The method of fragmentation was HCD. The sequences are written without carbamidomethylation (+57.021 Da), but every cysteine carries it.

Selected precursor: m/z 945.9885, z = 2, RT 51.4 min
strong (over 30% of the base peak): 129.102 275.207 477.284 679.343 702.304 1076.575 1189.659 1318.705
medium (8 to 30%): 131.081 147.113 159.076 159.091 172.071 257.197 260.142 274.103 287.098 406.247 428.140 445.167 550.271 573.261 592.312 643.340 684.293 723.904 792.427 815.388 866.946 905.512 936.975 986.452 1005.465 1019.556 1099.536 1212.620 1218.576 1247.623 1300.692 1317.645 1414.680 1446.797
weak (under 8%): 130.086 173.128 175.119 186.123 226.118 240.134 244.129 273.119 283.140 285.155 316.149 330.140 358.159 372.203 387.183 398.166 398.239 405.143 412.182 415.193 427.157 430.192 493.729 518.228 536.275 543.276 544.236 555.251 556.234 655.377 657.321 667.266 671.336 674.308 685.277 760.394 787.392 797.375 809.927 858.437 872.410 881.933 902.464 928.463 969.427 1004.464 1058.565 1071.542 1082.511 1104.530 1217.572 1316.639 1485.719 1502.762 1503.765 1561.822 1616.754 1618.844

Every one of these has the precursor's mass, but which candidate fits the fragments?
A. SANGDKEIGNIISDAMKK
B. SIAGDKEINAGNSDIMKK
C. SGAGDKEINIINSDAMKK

Option A. How many b and y ions does each candidate match? 35 for A, 7 for B and 16 for C.

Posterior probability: 99%
What each peak is: 129.102 is y1-18 | 130.086 is y1-17 | 131.081 is a2 | 147.113 is y1 | 159.076 is b2 | 172.071 is internal NG | 244.129 is internal DK | 257.197 is y2-18 | 260.142 is internal MK | 273.119 is b3 | 274.103 is internal SDA | 275.207 is y2 | 285.155 is internal IGN | 287.098 is internal NGD | 316.149 is internal ISD | 330.140 is b4 | 398.239 is internal IGNI | 405.143 is internal SDAM | 406.247 is y3 | 415.193 is internal NGDK | 427.157 is b5-18 | 428.140 is b5-17 | 430.192 is internal GDKE | 445.167 is b5 | 477.284 is y4 | 493.729 is b10^2 | 550.271 is b11^2 | 555.251 is b6-18 | 556.234 is b6-17 | 573.261 is b6 | 592.312 is y5 | 674.308 is a7 | 679.343 is y6 | 684.293 is b7-18 | 685.277 is b7-17 | 702.304 is b7 | 723.904 is y13^2 | 787.392 is a8 | 792.427 is y7 | 797.375 is b8-18 | 809.927 is y15^2 | 815.388 is b8 | 858.437 is y16-17^2 | 866.946 is y16^2 | 872.410 is b9 | 902.464 is y17^2 | 905.512 is y8 | 936.975 is prec-18^2 | 969.427 is b10-17 | 986.452 is b10 | 1019.556 is y9 | 1058.565 is y10-18 | 1071.542 is a11 | 1076.575 is y10 | 1082.511 is b11-17 | 1099.536 is b11 | 1189.659 is y11 | 1212.620 is b12 | 1300.692 is y12-18 | 1318.705 is y12 | 1414.680 is b14 | 1446.797 is y13 | 1485.719 is b15 | 1561.822 is y14 | 1616.754 is b16 | 1618.844 is y15